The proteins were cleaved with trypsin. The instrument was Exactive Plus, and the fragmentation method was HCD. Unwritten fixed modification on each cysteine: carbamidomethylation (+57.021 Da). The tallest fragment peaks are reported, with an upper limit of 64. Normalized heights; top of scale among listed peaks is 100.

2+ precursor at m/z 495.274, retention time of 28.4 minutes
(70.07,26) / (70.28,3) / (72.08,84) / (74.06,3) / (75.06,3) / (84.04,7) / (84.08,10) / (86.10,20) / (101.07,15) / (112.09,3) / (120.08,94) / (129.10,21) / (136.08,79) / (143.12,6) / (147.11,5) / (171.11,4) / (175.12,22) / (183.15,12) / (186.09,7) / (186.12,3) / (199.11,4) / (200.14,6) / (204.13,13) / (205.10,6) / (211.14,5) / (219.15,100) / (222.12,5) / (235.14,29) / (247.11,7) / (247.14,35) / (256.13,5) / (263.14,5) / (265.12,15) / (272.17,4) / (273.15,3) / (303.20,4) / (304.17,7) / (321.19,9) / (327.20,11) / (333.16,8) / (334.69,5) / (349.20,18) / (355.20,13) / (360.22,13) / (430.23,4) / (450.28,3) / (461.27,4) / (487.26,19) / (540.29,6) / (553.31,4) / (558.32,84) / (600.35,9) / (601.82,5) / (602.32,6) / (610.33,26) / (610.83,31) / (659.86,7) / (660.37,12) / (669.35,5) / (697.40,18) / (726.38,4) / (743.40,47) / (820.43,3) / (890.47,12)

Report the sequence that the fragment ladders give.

Given a precursor m/z of 495.274 and a charge of 2+, the neutral mass equals 988.533 Da.

y ions, from the C-terminus, starting at water plus a proton (19.018):
y1 147.11: +128.09 = K
y2 204.13: +57.02 = G
y3 303.20: +99.07 = V
y4 360.22: +57.02 = G
y5 461.27: +101.05 = T
y6 558.32: +97.05 = P
y8 743.40: +185.08 = a gap that fits A + N, or G + Q (order open)
y9 890.47: +147.07 = F
The whole peptide (MH+) lies 99.07 above the last y ion, matching V

b ladder as read from the N-terminus, with a proton (1.007) as the base:
b2 247.14: +246.13 = a gap that fits F + V (order open)
b3 304.17: +57.03 = G

Joining the ladders at b 304.17 and y 558.32: 128.06 = Q

The matching peptide is VFGQPTGVGK; 988.534 Da is its calculated mass.

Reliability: high
Fragment annotation: y1 at 147.11, y2 at 204.13, y3 at 303.20, y4 at 360.22, y5 at 461.27, y6 at 558.32, y8 at 743.40, y9 at 890.47, b2 at 247.14, b3 at 304.17, y1-H2O at 129.10, y2-H2O at 186.12, y7-NH3 at 669.35, y7-H2O 2+ at 334.69, y8-NH3 at 726.38, a2 at 219.15, internal PT-CO at 171.11, internal GQ at 186.09, internal PT at 199.11, internal FG at 205.10, internal PTG at 256.13, internal FGQ at 333.16, internal PTGV at 355.20, Imm-P at 70.07, Imm-V at 72.08, Imm-T at 74.06, Imm-Q-NH3 at 84.04, Imm-K-NH3 at 84.08, Imm-Q at 101.07, Imm-F at 120.08